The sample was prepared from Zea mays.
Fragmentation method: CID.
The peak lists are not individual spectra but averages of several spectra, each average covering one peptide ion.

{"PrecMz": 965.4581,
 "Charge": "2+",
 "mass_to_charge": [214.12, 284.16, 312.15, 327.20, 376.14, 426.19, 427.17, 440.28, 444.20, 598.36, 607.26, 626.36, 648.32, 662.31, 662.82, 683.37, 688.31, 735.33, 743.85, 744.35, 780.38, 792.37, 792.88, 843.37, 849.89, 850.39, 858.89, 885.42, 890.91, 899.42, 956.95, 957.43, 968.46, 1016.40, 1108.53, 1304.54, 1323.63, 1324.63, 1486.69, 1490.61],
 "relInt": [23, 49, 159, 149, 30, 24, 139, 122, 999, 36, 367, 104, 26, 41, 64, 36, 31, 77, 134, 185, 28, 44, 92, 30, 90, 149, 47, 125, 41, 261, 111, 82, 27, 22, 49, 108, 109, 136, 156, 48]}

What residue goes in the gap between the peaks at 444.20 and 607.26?
Subtraction gives 163.06, which matches the residue mass of tyrosine (Y) (163.06).

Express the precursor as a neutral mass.
1928.902 Da, where the mass equals 2 times (m/z − 1.00728).

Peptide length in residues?
17 residues.

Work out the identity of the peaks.
444.20	y4
607.26	y5 +Y
735.33	y6 +Q
1304.54	y12
1490.61	y13 +W
858.89	y15²⁺ +II
214.12	b2 +NV
327.20	b3 +I
440.28	b4 +I
626.36	b5 +W
683.37	b6 +G
1108.53	b10
1323.63	b12 +SQ
662.31	b12²⁺
1486.69	b13 +Y
743.85	b13²⁺
792.37	b14²⁺ +P
849.89	b15²⁺ +D
899.42	b16²⁺ +V
426.19	y4-H2O
427.17	y4-NH3
850.39	y15-NH3²⁺
780.38	b7-NH3
890.91	b16-NH3²⁺
598.36	a5
956.95	prec-NH3²⁺
312.15	internal PDV
376.14	internal YPD
662.82	b12²⁺+i
744.35	b13²⁺+i
1324.63	b12+i

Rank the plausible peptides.
NVIIWGNHSSSQYPDVN (prob. 99%)

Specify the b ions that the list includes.
b2, b3, b4, b5, b6, b10, b12, b13, b14, b15 and b16.

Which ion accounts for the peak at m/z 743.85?
Assignment for m/z 743.85: b13²⁺, i.e. the first 13 residues (NVIIWGNHSSSQY), charge 2+.

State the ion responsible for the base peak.
The peak at m/z 444.20 comes from y4, that is, the last 4 residues (PDVN), charge 1+.

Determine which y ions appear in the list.
y4, y5, y6, y12, y13 and y15.